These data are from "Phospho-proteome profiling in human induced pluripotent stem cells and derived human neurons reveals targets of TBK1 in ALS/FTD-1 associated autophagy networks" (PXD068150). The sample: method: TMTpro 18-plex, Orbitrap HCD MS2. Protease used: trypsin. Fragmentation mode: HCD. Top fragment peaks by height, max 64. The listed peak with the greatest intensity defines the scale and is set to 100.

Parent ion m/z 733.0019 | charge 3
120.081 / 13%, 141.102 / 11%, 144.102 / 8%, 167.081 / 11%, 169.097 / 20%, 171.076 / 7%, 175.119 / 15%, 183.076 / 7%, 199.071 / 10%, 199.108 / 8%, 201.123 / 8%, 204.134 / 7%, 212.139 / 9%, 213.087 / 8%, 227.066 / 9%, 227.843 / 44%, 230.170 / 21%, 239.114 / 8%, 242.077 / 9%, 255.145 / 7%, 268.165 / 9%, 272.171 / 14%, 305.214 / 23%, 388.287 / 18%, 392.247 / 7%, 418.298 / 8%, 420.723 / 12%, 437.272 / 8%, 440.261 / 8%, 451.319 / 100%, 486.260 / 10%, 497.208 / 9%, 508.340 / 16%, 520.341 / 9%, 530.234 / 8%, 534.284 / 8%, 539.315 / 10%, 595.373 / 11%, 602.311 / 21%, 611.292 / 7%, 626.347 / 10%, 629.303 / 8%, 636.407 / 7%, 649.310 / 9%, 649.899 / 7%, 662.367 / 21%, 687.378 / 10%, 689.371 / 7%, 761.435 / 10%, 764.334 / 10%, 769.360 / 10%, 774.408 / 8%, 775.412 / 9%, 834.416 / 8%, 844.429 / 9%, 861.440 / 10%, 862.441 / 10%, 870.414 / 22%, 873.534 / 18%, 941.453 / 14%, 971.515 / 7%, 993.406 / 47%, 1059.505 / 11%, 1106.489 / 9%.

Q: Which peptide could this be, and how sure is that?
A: {"[TMTpro]-SFSEDAVT[Phospho]DSSGSGTLPR": "probable", "[TMTpro]-SFSEDAVTDS[Phospho]SGSGTLPR": "outside chance"}
The site of the modification is ambiguous.

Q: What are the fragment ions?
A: imm(F) 120.081, y_1 175.119, y_2-17 255.145, y_2 272.171, cleaved tag 305.214, b_1 392.247, b_2 539.315, b_3 626.347, y_7 687.378, y_8 774.408, y_9 861.440, y_9 13C 862.441, b_5 870.414, b_6 941.453, y_11-98 1059.505

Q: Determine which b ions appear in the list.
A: b1, b2, b3, b5 and b6.

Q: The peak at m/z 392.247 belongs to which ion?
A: m/z 392.247 = b_1; the first residue (S), charge 1+.